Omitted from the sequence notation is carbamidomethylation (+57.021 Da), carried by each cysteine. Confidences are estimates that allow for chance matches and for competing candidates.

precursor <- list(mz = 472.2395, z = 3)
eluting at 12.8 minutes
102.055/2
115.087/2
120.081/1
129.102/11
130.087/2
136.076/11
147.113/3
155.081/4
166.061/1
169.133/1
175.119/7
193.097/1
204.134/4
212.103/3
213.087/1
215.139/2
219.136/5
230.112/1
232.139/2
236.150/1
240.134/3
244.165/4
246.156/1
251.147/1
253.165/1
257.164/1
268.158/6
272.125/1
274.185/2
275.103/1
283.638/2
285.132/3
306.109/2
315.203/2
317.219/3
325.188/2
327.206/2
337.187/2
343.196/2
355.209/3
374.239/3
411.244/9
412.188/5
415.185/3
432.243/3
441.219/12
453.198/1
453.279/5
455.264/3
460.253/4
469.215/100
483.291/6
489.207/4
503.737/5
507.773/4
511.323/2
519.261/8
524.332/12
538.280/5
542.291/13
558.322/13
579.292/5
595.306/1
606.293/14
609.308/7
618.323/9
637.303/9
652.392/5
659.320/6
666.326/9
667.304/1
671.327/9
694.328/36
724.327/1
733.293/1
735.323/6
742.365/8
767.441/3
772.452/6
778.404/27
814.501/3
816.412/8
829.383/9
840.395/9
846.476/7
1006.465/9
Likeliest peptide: RN[Ammonia-loss]GTGPAGYSPGIGK
Chance of being right: 0.70
Fragment assignments:
129.102,y(1)-H2O
130.087,y(1)-NH3
136.076,imm Y
147.113,y(1)
155.081,internal GP
204.134,y(2)
236.150,y(5)^2
283.638,b(6)^2
317.219,y(3)
325.188,internal PGIG
374.239,y(4)
412.188,b(4)
441.219,a(5)
469.215,b(5)
558.322,y(6)
606.293,b(13)^2
609.308,a(7)
637.303,b(7)
666.326,a(8)
694.328,b(8)
778.404,y(8)

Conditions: Biological source: Chlamydomonas reinhardtii. Cells disrupted with glass beads; membrane-enriched pellet solubilized in SDS/Laemmli, stacked in NuPAGE gel, in-gel trypsin digestion; nanoLC-MS/MS on a C18 column with 120-min gradient, Q Exactive HF, label-free. The proteins had been digested by trypsin. The mass spectrometer used for acquisition was Q Exactive HF.